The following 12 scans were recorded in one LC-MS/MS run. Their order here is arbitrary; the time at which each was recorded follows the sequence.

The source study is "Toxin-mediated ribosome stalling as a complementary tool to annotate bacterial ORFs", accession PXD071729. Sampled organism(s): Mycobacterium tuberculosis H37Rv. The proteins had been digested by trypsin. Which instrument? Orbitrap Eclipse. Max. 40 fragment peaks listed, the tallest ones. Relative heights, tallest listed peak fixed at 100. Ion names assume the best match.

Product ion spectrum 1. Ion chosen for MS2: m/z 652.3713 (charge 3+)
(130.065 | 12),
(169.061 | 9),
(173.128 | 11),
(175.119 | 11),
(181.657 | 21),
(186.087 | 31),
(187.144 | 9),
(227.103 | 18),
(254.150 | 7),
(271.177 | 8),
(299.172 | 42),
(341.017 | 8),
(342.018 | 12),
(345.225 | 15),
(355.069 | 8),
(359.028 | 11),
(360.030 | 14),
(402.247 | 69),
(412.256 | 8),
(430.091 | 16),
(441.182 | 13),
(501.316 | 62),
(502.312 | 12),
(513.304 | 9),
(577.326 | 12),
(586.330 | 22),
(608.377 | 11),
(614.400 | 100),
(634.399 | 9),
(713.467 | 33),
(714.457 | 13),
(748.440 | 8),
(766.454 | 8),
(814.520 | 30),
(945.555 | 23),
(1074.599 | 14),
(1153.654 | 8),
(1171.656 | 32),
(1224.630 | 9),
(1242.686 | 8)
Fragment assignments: y1 175.119, y3 345.225, y4 402.247, y5 501.316, y6 614.400, y7 713.467, y8 814.520, y9 945.555, y10 1074.599, y11 1171.656, y11²⁺ 586.330, y12 1242.686, b2 186.087, b3 299.172, b4 412.256, b5 513.304, y11-H2O²⁺ 577.326, b2-NH3 169.061, b6-H2O 608.377, b8-H2O 766.454, b12-H2O 1224.630, a3 271.177, internal PE 227.103
Rank 1: ANLLTLSAPEMTVLVGGLR
How sure: 99%
Eluted at 116.8 min

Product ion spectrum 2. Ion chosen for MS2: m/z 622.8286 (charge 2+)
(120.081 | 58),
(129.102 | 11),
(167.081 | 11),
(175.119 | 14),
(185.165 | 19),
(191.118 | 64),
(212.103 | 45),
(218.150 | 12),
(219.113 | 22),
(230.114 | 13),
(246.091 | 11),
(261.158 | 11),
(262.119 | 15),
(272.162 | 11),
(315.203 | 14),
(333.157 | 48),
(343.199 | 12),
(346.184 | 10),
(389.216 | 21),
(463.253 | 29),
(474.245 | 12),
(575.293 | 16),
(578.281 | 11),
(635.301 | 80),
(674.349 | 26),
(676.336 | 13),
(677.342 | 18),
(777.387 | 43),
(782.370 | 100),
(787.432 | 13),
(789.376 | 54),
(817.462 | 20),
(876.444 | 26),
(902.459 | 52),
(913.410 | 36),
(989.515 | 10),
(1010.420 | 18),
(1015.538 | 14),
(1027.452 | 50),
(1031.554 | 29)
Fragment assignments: y2 261.158, y4 389.216, y7 674.349, y8 789.376, y9 902.459, y10 1015.538, b3 230.114, b4 343.199, y1-H2O 129.102, b3-H2O 212.103, a4 315.203, internal SAL 272.162
Rank 1: ASALLDGLDGANK
How sure: 99%
Probably co-isolated: AFNMFGDSSAAK, charge 2, m/z 623.28; its peaks: y2 218.150, b2 219.113, b3 333.157, y5 463.253, y6 578.281, y7 635.301, y8 782.370, y9 913.410, y10 1027.452
Eluted at 72.3 min

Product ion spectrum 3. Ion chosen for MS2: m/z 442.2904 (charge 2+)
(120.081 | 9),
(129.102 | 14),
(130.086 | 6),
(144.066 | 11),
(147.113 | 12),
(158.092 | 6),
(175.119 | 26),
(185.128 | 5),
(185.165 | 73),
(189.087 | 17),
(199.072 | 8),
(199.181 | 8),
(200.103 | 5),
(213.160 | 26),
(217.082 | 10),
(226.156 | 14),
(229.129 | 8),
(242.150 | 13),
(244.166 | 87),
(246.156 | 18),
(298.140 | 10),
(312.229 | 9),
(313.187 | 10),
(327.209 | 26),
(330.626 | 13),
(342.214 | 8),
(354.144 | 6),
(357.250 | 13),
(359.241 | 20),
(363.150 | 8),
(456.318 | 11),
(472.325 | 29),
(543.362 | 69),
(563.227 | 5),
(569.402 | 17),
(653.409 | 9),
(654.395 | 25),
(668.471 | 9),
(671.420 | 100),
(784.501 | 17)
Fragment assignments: y1 175.119, y2 246.156, y3 359.241, y4 472.325, y5 543.362, y6 671.420, y7 784.501, b2 213.160, y1-NH3 158.092, y2-NH3 229.129, y3-NH3 342.214, y6-NH3 654.395, a2 185.165, internal AL 185.128, internal QA 200.103, internal LQ 242.150, internal LQA 313.187
Rank 1: VLQALLAR
How sure: 99%
Probably co-isolated: DTVIVLPK, charge 2, m/z 442.78; its peaks: y1 147.113, b2 217.082, y2 244.166, y3 357.250, y4 456.318, y5 569.402, y6 668.471
Eluted at 69.6 min

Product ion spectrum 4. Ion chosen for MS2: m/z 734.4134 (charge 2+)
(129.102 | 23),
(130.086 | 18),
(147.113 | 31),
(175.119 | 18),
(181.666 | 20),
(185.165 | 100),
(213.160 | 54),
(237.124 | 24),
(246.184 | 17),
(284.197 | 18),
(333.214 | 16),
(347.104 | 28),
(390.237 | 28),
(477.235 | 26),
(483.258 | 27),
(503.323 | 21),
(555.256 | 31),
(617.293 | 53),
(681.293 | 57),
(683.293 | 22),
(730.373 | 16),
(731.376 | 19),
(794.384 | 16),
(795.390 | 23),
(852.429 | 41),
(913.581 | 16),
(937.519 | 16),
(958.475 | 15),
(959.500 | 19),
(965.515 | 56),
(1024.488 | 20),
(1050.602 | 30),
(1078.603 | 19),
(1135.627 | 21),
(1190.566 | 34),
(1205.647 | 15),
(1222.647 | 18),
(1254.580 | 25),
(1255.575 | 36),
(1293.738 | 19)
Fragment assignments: y1 147.113, y2 246.184, y3 333.214, y4 390.237, y5 503.323, y9 913.581, b5 555.256, b8 852.429, b9 965.515, b9²⁺ 483.258, b10 1078.603, b11 1135.627, b12 1222.647, y1-H2O 129.102, y1-NH3 130.086, b12-NH3 1205.647, a9 937.519, a10 1050.602, internal LIG 284.197
Rank 1: GRPEDSPLLIGSVK
How sure: 99%
Eluted at 69.6 min

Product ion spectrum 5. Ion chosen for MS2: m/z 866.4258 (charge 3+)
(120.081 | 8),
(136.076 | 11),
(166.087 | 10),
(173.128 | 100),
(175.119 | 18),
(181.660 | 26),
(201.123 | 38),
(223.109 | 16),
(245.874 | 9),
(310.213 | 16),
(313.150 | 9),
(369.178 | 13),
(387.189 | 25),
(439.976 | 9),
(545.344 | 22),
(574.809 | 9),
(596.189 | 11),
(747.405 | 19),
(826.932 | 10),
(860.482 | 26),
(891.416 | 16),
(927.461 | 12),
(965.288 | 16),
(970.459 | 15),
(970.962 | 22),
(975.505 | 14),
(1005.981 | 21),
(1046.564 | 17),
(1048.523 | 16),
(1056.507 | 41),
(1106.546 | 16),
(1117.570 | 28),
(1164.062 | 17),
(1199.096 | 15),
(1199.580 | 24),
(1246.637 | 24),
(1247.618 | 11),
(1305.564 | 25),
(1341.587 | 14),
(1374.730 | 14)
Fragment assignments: y1 175.119, y4 545.344, y6 747.405, y7 860.482, y8 975.505, y9 1046.564, y10 1117.570, y11 1246.637, y12 1374.730, y15²⁺ 891.416, y17²⁺ 970.459, y18²⁺ 1005.981, y19²⁺ 1056.507, y22²⁺ 1199.096, b2 201.123, b4 387.189, b4-H2O 369.178, a2 173.128, imm Y 136.076, y17²⁺ 13C 970.962
Rank 1: SLADVTASAEYDKEAADLSDEKLR
How sure: 99%
Eluted at 81.1 min

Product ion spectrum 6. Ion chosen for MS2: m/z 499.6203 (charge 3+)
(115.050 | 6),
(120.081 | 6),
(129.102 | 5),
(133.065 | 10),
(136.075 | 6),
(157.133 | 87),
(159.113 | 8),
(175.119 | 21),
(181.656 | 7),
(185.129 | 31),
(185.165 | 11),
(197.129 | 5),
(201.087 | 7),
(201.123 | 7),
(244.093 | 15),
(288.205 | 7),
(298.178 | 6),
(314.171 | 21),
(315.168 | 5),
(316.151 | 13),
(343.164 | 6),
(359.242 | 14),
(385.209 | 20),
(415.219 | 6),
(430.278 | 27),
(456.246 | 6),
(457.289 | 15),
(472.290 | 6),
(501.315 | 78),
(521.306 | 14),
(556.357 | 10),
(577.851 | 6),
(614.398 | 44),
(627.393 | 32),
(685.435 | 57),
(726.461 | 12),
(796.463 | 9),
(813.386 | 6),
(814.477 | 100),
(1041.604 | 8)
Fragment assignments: y1 175.119, y4 457.289, y5 556.357, y6 627.393, y7 726.461, y10 1041.604, y10²⁺ 521.306, y11²⁺ 577.851, b2 115.050, b3 244.093, b4 343.164, b5 456.246, a4 315.168
Rank 1: GGEVISDLVAVGKPR
How sure: 99%
Probably co-isolated: AIEAIAAALR, charge 2, m/z 499.80; its peaks: b2 185.129, y2 288.205, b3 314.171, y3 359.242, b4 385.209, y4 430.278, y5 501.315, y6 614.398, y7 685.435, y8 814.477
Eluted at 81.3 min

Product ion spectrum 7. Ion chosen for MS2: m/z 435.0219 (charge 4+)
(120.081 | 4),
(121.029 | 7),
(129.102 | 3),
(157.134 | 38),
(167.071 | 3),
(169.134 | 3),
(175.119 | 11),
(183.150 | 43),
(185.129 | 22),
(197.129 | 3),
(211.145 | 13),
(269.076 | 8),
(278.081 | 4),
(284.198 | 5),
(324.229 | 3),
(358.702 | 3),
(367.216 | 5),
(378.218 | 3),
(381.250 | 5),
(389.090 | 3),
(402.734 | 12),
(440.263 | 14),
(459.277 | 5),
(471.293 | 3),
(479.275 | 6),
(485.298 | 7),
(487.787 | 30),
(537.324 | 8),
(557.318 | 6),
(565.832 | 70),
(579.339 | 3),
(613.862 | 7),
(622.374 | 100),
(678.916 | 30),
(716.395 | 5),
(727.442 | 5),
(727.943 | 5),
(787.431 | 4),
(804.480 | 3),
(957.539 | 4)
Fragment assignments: y1 175.119, y4 440.263, y6²⁺ 367.216, y7²⁺ 402.734, y8²⁺ 459.277, y9²⁺ 487.787, y10²⁺ 537.324, y11²⁺ 565.832, y12²⁺ 622.374, y13²⁺ 678.916, y14²⁺ 727.442, y14³⁺ 485.298, b2 185.129, b3 284.198, b4 381.250, y5-NH3 579.339, y6-NH3 716.395, y6-NH3²⁺ 358.702, y7-NH3 787.431, y9-NH3 957.539, y9-NH3²⁺ 479.275, y11-NH3²⁺ 557.318, y12-NH3²⁺ 613.862, a2 157.134, internal VP-CO 169.134, internal PI-CO 183.150, internal VP 197.129, internal PI 211.145, internal PIL 324.229, y14²⁺ 13C 727.943
Rank 1: ALVPILGVGLAHRPPAR
How sure: 99%
Eluted at 88.8 min

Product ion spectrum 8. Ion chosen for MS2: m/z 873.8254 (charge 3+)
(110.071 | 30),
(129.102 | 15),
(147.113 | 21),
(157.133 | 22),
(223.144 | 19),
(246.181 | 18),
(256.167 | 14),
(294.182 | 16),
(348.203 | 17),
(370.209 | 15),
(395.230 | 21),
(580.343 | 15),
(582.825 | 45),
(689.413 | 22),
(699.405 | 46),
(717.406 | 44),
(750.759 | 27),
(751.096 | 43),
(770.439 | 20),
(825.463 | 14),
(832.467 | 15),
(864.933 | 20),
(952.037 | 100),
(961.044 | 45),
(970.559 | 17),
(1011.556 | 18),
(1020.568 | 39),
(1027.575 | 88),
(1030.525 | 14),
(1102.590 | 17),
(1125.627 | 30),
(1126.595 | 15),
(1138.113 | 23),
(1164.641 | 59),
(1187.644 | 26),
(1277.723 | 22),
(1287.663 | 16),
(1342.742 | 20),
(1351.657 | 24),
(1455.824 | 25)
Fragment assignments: y1 147.113, y2 246.181, y7 699.405, y8 770.439, y10 970.559, y11 1027.575, y12 1164.641, y12²⁺ 582.825, y13 1277.723, y20²⁺ 952.037, y21²⁺ 1020.568, y23²⁺ 1125.627, b3 256.167, b4 370.209, b6 580.343, b7 717.406, b14 1342.742, b15 1455.824, b17²⁺ 825.463, b20²⁺ 961.044, b23²⁺ 1102.590, b24²⁺ 1138.113, b25²⁺ 1187.644, y1-H2O 129.102, y21-H2O²⁺ 1011.556, a2 157.133, a7 689.413, internal PIH 348.203, imm H 110.071
Rank 1: ALANPIHPSGGITILHGSLAPEGAVVK
How sure: 99%
Eluted at 91.3 min

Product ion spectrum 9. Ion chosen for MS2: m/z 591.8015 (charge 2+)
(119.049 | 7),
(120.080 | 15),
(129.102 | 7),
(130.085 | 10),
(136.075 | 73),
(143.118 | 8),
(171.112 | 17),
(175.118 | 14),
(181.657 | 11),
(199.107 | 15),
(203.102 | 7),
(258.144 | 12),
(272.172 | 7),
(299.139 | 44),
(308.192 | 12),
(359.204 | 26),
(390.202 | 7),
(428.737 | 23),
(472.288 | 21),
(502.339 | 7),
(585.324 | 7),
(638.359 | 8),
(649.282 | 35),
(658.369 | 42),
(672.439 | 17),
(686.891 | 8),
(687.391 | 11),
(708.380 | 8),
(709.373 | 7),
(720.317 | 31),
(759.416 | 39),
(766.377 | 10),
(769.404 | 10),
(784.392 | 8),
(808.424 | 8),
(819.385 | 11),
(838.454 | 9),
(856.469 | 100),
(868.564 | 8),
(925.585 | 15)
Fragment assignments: y1 175.118, y3 359.204, y4 472.288, y5 658.369, y6 759.416, y7 856.469, y7²⁺ 428.737, y7-H2O 838.454, a2 299.139, internal PT-CO 171.112, internal PT 199.107, imm Y 136.075
Rank 1: YYPTWLPSR
How sure: 99%
Probably co-isolated: TTFTYVAVAVAGSDDQK, charge 3, m/z 591.63; its peaks: b2 203.102, y3 390.202, y6 649.282, y7 720.317, b7 784.392, y8 819.385
Eluted at 85.1 min

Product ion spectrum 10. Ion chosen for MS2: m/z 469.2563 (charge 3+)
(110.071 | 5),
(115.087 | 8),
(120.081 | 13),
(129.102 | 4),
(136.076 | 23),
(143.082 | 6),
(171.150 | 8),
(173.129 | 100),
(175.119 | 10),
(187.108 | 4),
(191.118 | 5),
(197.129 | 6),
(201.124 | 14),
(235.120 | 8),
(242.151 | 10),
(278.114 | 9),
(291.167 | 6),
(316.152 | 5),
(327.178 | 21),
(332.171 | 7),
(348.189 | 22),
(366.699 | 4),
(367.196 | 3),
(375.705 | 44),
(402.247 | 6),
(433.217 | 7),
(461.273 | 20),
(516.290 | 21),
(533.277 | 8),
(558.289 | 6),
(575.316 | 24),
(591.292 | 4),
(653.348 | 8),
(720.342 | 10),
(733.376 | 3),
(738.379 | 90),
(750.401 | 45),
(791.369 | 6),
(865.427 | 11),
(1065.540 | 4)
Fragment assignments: y1 175.119, y4 402.247, y5 516.290, y6 653.348, y6²⁺ 327.178, y7 750.401, y7²⁺ 375.705, y8 865.427, y8²⁺ 433.217, y10 1065.540, y10²⁺ 533.277, b2 143.082, b3 242.151, y7-NH3 733.376, a2 115.087, internal SID 316.152, imm H 110.071
Rank 1: AAVVSIDPHNGAVR
How sure: 99%
Probably co-isolated: SLYNLGGSK, charge 2, m/z 469.75; its peaks: b2 201.124, y3 291.167, y4 348.189, y5 461.273, y6 575.316, y7 738.379
Eluted at 53.2 min

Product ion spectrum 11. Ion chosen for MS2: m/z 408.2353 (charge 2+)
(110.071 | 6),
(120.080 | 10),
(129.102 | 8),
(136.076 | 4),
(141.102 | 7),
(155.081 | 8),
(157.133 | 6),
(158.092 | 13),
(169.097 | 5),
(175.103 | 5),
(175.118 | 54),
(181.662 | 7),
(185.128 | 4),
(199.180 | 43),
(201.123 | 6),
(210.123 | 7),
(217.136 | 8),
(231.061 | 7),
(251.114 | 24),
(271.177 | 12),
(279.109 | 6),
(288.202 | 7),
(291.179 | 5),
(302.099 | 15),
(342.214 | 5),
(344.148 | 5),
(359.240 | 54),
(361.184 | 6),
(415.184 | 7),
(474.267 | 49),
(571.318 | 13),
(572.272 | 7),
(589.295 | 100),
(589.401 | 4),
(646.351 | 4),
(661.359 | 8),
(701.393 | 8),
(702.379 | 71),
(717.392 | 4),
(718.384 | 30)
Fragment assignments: y1 175.118, y2 288.202, y3 359.240, y4 474.267, y5 589.295, y6 702.379, y1-NH3 158.092, y2-NH3 271.177, y3-NH3 342.214, y5-NH3 572.272, a2 199.180, internal AL-CO 157.133, internal AL 185.128, internal DD 231.061, internal DDA 302.099, internal LDD 344.148, internal LDDA 415.184
Rank 1: ILDDALR
How sure: 99%
Eluted at 54.6 min

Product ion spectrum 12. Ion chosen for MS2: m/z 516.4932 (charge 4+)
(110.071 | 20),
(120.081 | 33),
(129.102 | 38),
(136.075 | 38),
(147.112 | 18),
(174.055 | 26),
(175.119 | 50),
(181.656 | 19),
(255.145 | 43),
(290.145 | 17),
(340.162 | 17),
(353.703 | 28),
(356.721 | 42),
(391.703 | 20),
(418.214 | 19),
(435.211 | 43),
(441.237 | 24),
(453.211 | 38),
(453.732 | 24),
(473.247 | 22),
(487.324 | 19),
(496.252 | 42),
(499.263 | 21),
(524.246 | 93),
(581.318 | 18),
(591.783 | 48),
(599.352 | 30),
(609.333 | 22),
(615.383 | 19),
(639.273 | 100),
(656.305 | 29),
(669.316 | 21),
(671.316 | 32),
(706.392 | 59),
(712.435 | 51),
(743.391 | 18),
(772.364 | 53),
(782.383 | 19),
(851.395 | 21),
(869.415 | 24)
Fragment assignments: y1 175.119, y2 290.145, y3 453.211, y4 524.246, y5 639.273, b6 669.316, b7²⁺ 391.703, b8²⁺ 441.237, b11²⁺ 591.783, b12²⁺ 656.305, b3-H2O 255.145, imm H 110.071, imm Y 136.075
Rank 1: KSGVC[+57.0215]HIVADDELDAYDR
How sure: 99%
Probably co-isolated: KVLADSETPLSAYR, charge 3, m/z 517.28; its peaks: y4 496.252, y5 609.333, y6 706.392, b7 743.391
Eluted at 63.1 min